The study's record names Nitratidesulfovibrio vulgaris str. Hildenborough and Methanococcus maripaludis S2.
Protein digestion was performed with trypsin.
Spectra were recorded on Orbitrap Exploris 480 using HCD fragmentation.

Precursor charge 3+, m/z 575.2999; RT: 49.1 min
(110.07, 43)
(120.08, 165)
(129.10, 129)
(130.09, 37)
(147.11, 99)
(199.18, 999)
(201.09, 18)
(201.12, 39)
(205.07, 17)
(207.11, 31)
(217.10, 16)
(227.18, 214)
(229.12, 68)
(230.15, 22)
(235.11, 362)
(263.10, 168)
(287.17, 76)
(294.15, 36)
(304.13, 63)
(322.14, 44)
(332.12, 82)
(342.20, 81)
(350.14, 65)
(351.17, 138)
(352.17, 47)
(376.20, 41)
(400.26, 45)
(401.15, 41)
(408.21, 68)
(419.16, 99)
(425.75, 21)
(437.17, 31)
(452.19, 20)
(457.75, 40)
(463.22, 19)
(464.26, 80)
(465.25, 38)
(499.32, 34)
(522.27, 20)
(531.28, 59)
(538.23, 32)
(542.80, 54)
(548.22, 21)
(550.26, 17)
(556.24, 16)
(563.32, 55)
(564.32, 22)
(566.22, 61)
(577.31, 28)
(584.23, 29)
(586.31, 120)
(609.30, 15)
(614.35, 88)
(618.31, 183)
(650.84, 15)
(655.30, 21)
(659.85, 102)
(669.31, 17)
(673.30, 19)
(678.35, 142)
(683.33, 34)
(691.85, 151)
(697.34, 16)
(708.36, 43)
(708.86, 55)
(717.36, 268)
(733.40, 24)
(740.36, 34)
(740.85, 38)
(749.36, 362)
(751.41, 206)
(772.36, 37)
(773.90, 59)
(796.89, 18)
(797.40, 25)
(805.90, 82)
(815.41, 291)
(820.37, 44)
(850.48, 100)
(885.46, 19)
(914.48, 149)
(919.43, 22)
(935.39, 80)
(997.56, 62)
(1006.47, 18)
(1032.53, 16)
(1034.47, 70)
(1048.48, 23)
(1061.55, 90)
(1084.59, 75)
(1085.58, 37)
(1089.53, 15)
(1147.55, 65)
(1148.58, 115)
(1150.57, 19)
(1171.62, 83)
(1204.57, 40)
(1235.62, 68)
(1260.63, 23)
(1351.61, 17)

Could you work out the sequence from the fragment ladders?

The neutral mass of the precursor (m/z 575.2999, 3+) is 1722.878 Da.

y ions: C-terminus first, starting mass water plus a proton (19.018):
y1 147.11: +128.09 = K
y2 294.15: +147.04 = M(+15.99)
y3 351.17: +57.02 = G
y4 464.26: +113.09 = L/I
y5 563.32: +99.06 = V
y6 678.35: +115.03 = D
y7 815.41: +137.06 = H
y8 914.48: +99.07 = V
y9 1061.55: +147.07 = F
y10 1148.58: +87.03 = S
y11 1235.62: +87.04 = S
Last y ion to MH+: 488.27 = an unresolved gap

b ladder (N-terminus first), start = proton (1.007):
b2 227.18: +226.17 = possibly L/I + L/I
b3 342.20: +115.02 = D
b? 1260.63: +918.43 = an unresolved gap

Given the precursor mass, the b ion at 342.20 and the y ion at 1235.62 break bonds that are 147.07 apart: F

That gives <226.17>DFSSFVHDVLGM[Oxidation]K; these steps do not settle the rest. Leu and Ile weigh the same, so both are written L.

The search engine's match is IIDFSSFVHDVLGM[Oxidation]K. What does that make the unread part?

226.17 = II (calculated 226.168)
Peptide mass: 1722.865 Da (calculated).

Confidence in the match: 0.99
Annotation: immonium H 110.07, immonium F 120.08, y1-H2O 129.10, y1-NH3 130.09, y1 147.11, a2 199.18, int ID-CO 201.12, int GM[Oxidation] 205.07, int FS-CO 207.11, int FS-H2O 217.10, b2 227.18, int ID 229.12, y2-CH4SO 230.15, int FS 235.11, int DF 263.10, y3-CH4SO 287.17, y2 294.15, int FSS-H2O 304.13, int FSS 322.14, int DFS-H2O 332.12, b3 342.20, int DFS 350.14, y3 351.17, y4-CH4SO 400.26, y7++ 408.21, y8-CH4SO++ 425.75, int DFSS 437.17, y8++ 457.75, y4 464.26, int HDVL 465.25, y5-CH4SO 499.32, y9-H2O++ 522.27, y9++ 531.28, y5 563.32, y11-CH4SO++ 586.31, y11-H2O++ 609.30, y6-CH4SO 614.35, y11++ 618.31, y12-CH4SO++ 659.85, y6 678.35, y12-NH3++ 683.33, y12++ 691.85, y13-CH4SO++ 717.36, y13-H2O++ 740.36, y13-NH3++ 740.85, y13++ 749.36, y7-CH4SO 751.41, y14-CH4SO++ 773.90, y14-H2O++ 796.89, y7-H2O 797.40, y14++ 805.90, y7 815.41, y8-CH4SO 850.48, y8 914.48, y9 1061.55, y10 1148.58, y11-CH4SO 1171.62, y11 1235.62, b11 1260.63